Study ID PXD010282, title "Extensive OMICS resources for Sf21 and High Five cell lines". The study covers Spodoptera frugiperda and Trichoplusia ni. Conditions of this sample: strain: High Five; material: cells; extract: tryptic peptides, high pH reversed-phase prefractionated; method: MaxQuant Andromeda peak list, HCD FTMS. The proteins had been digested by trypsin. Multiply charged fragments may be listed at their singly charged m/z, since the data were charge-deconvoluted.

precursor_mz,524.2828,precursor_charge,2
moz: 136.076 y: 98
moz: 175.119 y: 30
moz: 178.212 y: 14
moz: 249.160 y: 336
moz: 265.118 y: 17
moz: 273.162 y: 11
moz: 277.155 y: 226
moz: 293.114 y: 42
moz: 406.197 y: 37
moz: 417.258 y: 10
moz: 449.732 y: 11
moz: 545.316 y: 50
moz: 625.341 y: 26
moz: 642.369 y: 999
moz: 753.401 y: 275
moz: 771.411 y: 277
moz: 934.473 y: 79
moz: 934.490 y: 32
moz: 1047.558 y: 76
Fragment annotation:
mz,ion
175.119,y1
417.258,y3
545.316,y5
273.162,y5(2+)
642.369,y6
771.411,y7
934.473,y8
277.155,b2
406.197,b3
625.341,y6-NH3
753.401,y7-H2O
249.160,a2
1047.558,precursor
265.118,internal YE-CO
293.114,internal YE
136.076,imm(Y)
Interpretation: LYEPGANKR
Confidence: 99%
Also possible: none found
Modified residues: none | Molecular formula: C46H74N14O14 | Error: +0.1 ppm | Matched intensity: 98% | Measured neutral mass: 1046.551 Da | Residues the ladder does not order: G5-A6, N7-K8